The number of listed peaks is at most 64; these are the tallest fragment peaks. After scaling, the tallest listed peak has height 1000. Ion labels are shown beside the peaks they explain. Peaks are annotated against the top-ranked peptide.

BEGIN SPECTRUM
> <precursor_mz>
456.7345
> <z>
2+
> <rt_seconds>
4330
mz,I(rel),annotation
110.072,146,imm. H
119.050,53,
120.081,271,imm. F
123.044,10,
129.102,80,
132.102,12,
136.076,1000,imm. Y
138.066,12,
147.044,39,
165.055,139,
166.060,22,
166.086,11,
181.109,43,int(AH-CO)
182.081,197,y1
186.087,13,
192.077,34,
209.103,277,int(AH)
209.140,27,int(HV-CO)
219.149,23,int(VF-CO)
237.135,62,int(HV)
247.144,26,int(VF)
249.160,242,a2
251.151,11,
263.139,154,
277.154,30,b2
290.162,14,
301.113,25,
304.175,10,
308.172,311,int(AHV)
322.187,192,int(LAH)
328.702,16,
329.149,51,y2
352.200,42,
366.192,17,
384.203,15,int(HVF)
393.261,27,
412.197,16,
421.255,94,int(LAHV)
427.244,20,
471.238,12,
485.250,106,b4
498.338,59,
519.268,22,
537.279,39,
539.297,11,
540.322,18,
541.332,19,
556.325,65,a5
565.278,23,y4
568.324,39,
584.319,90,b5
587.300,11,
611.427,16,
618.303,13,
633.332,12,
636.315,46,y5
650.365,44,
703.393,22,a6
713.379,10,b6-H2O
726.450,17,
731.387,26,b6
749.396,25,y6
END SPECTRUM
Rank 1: YLAHVFY (99%)
Monoisotopic mass: 911.4541 Da | Mass error: +0.3 ppm | Share of listed intensity explained: 75% | Cleavages seen: 6 of 6 | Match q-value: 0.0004 | From protein: Gap junction alpha-1 protein (GJA1, P17302) | Protein positions: 92-98 | Taxon: Homo sapiens | Measured neutral mass: 911.454 Da | Residues the ladder does not order: none

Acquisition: The origin of the sample is Homo sapiens. Digestion protease: chymotrypsin. Measured on Q Exactive Plus (HCD).